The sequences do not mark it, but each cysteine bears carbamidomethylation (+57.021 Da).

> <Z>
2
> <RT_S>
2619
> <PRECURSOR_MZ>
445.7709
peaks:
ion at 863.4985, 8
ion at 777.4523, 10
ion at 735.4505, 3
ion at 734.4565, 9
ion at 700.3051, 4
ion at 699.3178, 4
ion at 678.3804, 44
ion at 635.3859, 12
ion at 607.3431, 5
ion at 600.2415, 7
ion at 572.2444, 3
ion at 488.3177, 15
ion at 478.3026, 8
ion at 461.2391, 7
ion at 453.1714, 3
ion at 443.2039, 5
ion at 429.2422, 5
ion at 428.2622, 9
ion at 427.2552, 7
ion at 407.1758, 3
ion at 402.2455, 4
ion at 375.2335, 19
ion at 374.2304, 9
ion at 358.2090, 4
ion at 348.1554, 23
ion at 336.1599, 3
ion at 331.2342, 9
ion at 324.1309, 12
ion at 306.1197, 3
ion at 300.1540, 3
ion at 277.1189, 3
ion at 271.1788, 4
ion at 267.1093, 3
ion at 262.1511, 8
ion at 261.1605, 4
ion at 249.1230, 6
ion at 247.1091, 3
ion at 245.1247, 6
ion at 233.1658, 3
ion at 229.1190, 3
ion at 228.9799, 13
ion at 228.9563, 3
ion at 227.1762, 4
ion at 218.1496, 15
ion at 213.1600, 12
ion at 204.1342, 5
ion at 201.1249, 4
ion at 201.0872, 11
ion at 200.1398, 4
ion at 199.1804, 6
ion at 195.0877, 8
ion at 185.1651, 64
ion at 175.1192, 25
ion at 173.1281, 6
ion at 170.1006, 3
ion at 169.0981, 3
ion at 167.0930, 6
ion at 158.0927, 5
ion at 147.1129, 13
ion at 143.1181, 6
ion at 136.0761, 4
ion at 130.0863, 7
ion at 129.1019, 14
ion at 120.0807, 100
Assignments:
147.1129 y1 +K
218.1496 y2 +A
331.2342 y3 +L
478.3026 y4 +F
607.3431 y5 +E
678.3804 y6 +A
777.4523 y7 +V
213.1600 b2 +LV
129.1019 y1-H2O
130.0863 y1-NH3
200.1398 y2-H2O
201.1249 y2-NH3
185.1651 a2
201.0872 internal AE
233.1658 internal FL-CO
261.1605 internal FL
300.1540 internal VAE
348.1554 internal AEF
461.2391 internal AEFL
120.0807 F immonium
Call: LVAEFLAK
Reliability: 99%
Other possibilities: -
Chemical formula: C43H71N9O11
Calculated mass: 889.5273 Da
Mass error: -0.1 ppm
Intensity explained: 56%
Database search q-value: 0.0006
Neutral mass: 889.527 Da
Likely co-fragmented peptide: FEGHEVFLLSR, 3+, precursor 445.23. Ions: y1 175.1192, y2 262.1511, b2 277.1189, y3 375.2335, y4 488.3177, b5 600.2415, y5 635.3859, y6 734.4565, y7 863.4985

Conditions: Experimental condition: organism: Metallosphaera javensis; material: whole cells; treatment: none (host monoculture). Proteolysis: trypsin. Mass spectrometer: Orbitrap Exploris 480. Fragmentation method: HCD.